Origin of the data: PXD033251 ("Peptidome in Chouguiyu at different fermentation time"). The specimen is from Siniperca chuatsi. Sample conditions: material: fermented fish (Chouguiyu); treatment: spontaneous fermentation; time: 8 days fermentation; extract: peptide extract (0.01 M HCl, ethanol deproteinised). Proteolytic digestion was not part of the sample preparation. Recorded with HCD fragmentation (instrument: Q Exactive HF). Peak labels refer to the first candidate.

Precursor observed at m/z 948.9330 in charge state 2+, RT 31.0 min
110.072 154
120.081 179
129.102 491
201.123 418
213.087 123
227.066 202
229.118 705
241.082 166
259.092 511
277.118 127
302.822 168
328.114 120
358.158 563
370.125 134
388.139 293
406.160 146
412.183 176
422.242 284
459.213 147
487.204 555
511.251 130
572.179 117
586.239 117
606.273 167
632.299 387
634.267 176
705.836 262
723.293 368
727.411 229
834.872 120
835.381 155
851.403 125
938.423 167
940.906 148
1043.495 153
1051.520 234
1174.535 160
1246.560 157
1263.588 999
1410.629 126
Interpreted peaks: imm H (110.072), imm F (120.081), a2 (201.123), internal PD (213.087), b2 (229.118), internal EE-H2O (241.082), internal EE (259.092), internal EF (277.118), b3 (358.158), internal EEF (406.160), b4 (487.204), y5 (586.239), a5 (606.273), y11++ (632.299), b5 (634.267), y12++ (705.836), y6 (723.293), y14++ (834.872), y14++ isotope (835.381), y7 (851.403), y8 (938.423), y9 (1051.520), y11-NH3 (1246.560), y11 (1263.588)
Candidates, best first:
- VEEEFPDLSKHNNHMA (0.99)
Mods: none | Monoisotopic mass: 1895.8472 Da | Precursor mass error: +2.2 ppm | Bond coverage: 9 of 15 | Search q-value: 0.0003 | Source protein: creatine kinase (C7ASM1) | Residues: 16-31 | Neutral mass: 1895.851 Da | Order not shown by the fragments: V1-E2, P6-D7, N12-A16